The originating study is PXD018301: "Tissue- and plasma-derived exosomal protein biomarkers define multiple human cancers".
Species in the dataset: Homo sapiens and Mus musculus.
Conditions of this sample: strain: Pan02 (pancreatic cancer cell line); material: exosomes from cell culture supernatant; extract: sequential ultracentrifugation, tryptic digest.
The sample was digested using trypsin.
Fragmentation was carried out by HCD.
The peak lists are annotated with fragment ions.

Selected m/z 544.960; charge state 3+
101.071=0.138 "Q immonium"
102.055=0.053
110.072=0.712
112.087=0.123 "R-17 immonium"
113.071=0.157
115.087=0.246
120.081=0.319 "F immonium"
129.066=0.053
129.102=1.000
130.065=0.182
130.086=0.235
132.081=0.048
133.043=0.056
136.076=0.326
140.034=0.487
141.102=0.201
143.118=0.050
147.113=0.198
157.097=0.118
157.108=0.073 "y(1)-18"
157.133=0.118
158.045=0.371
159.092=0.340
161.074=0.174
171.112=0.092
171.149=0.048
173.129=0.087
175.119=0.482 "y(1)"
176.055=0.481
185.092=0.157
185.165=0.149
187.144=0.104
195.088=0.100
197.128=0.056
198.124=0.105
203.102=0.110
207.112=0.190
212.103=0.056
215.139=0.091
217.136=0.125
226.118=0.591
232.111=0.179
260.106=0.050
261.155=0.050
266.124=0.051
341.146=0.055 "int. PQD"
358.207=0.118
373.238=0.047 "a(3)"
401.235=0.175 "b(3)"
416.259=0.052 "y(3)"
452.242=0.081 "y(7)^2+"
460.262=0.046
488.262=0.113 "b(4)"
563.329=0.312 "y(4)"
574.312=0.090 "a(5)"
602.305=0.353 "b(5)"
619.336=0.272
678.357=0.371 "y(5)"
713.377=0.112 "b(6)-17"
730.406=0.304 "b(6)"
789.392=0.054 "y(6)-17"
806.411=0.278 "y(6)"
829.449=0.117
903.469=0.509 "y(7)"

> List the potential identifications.
RMLSNKPQDFQIR, probability 99%

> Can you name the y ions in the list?
y1, y3, y4, y5, y6 and y7.

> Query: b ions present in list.
b3, b4, b5 and b6.